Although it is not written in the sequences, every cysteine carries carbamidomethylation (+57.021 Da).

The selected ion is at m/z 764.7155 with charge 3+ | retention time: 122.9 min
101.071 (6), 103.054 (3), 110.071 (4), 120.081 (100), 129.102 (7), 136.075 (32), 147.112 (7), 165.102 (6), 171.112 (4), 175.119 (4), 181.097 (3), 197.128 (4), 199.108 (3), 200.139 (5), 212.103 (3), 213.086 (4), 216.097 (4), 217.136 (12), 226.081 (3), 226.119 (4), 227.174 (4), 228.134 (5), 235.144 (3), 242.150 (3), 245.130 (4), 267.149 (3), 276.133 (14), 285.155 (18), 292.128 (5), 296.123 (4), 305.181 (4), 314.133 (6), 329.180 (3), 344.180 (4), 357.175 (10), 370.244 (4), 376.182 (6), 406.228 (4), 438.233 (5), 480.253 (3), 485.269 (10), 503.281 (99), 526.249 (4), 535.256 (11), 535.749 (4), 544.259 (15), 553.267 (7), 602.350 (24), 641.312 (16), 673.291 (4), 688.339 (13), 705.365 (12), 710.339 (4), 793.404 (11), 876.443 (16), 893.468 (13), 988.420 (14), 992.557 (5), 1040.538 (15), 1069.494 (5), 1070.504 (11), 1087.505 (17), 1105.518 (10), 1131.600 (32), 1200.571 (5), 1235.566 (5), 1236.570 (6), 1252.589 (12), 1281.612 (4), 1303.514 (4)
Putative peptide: QLTHPQPDTSFFQYVPTGTK
Reliability: firm
Mods: none
Molecular formula: C105H154N26O32
Calculated monoisotopic mass: 2291.1222 Da
Error: +1.1 ppm
Explained intensity: 70%
Bonds covered: 12 of 19
Specificity: one end was not made by the enzyme
Residues whose order the peaks leave open: Q1-L2, T3-H4, P5-Q6, P7-D8, T9-S10, Q13-Y14, G18-T19
Fragment assignments:
- a1, 101.071
- immonium H, 110.071
- immonium F, 120.081
- y1-H2O, 129.102
- immonium Y, 136.075
- y1, 147.112
- int. PT-CO, 171.112
- int. PT-H2O, 181.097
- int. VP, 197.128
- int. PT, 199.108
- int. PD, 213.086
- int. PQ, 226.119
- b2, 242.150
- int. FQ, 276.133
- int. QY, 292.128
- int. PDT-H2O, 296.123
- y3, 305.181
- int. PDT, 314.133
- b6-H2O(2+), 344.180
- int. PTGT, 357.175
- y4, 406.228
- y8-H2O(2+), 438.233
- b4, 480.253
- y5-H2O, 485.269
- y5, 503.281
- b10-H2O(2+), 544.259
- b10(2+), 553.267
- y6, 602.350
- y12(2+), 688.339
- b6, 705.365
- y8-NH3, 876.443
- y8, 893.468
- y9, 1040.538
- b10-H2O, 1087.505
- b10, 1105.518
- b11-NH3, 1235.566
- b11-NH3 13C, 1236.570
- b11, 1252.589

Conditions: Sample details: organism: microbial mat metagenome (Epsilon- and Gammaproteobacteria); material: filamentous microbial biofilm; setting: shallow-water marine gas vent, about 3 m depth; extract: total protein, Laemmli buffer and urea, in-gel trypsin digest; method: label-free nanoLC-MS/MS, C18, Q Exactive HF, data-dependent acquisition. The enzyme used for digestion was trypsin.